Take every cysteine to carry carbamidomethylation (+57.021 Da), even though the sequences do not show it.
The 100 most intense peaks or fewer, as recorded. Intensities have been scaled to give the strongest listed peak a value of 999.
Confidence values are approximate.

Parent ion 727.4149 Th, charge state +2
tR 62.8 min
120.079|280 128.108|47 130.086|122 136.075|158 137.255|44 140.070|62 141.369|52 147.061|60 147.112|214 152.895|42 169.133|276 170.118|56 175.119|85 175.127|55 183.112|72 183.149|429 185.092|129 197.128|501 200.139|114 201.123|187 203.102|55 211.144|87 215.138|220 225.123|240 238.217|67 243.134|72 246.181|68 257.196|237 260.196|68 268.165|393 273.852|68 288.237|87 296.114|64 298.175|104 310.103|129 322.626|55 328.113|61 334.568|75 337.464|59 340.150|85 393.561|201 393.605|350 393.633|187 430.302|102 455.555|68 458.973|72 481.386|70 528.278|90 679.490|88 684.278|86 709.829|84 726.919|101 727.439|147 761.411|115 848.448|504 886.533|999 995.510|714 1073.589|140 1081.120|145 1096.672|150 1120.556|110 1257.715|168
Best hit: EIDPIGTNALAIVK, probable, 90%
Mods: none; Formula: C65H112N16O21; Theoretical neutral mass: 1452.8188 Da; Matched intensity: 27%; Backbone bonds with an ion: 6 of 13; Neutral mass: 1452.815 Da; Order not fixed by the main ion series: E1-I2, P4-I5, G6-L10, A11-I12
Matched peaks:
130.086  y1-NH3
147.112  y1
215.138  a2
225.123  b2-H2O
243.134  b2
246.181  y2
268.165  int. PIG
340.150  b3-H2O
430.302  y4
886.533  y9
1096.672  y11

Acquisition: The sample was obtained from Schistosoma mansoni. Conditions of this sample: material: esophageal fragment of adult worm; time: adult, 45 days after mouse infection. The peptides come from proteins digested with trypsin. Measured on Q Exactive HF.